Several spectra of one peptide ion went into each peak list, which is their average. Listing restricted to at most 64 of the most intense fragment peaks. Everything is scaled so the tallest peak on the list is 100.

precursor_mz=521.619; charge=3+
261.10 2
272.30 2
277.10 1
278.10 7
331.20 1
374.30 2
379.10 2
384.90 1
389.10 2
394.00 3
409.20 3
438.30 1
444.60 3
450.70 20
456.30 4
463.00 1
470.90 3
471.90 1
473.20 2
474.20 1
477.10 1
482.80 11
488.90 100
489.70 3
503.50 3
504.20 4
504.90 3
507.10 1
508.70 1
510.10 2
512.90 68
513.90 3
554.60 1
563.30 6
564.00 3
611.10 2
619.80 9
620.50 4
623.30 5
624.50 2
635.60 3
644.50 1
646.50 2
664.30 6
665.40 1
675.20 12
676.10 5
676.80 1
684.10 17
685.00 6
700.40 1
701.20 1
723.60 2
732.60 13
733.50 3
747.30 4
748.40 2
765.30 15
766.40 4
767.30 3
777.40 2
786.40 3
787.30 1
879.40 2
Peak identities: y6 2+ (394.00); y3 (409.20); b8 2+ (470.90); y12-H2O 3+ (482.80); y12 3+ (488.90); y8 2+ (512.90); y9 2+ (563.30); y10 2+ (619.80); y11-H2O 2+ or y11-NH3 2+ (675.20); y11 2+ (684.10); y12 2+ (732.60); b7 (777.40); y6 (786.40); y6 isotope (787.30)
Proposed peptide: VPQITTHYTIHPR, 99%
Modifications: none | Formula: C71H111N21O19 | Intensity explained: 61% | Organism: Rattus norvegicus | Stretches of unproven order: T6-H7, T9-I10, H11-R13

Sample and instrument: This one is from Rattus norvegicus. Fragment ions were generated by CID. Fragment tolerance: 0.5 m/z.